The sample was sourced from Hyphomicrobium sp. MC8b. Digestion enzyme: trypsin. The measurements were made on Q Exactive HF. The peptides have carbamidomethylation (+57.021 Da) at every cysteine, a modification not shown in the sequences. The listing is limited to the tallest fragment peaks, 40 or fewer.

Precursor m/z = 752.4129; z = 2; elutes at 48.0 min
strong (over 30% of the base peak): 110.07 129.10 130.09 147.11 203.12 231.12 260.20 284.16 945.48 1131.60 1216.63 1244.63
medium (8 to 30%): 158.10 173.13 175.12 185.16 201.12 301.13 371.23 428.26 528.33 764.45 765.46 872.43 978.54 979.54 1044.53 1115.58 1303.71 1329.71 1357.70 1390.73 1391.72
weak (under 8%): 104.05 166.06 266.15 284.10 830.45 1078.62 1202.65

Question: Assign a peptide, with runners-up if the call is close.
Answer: ISTAPGRFDVAELK
How sure: firm, 99%
Other possibilities: none

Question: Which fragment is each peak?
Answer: 129.10 y(1)-H2O; 130.09 y(1)-NH3; 147.11 y(1); 173.13 a(2); 201.12 b(2); 260.20 y(2); 284.16 b(3)-H2O; 371.23 y(3)-H2O; 830.45 b(8); 945.48 b(9); 1044.53 b(10); 1115.58 b(11); 1131.60 y(10); 1202.65 y(11); 1216.63 a(12); 1244.63 b(12); 1303.71 y(12); 1329.71 a(13); 1357.70 b(13); 1390.73 y(13)

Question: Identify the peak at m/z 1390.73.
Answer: m/z 1390.73 is assigned as y(13), that is, the last 13 residues (STAPGRFDVAELK), charge 1+.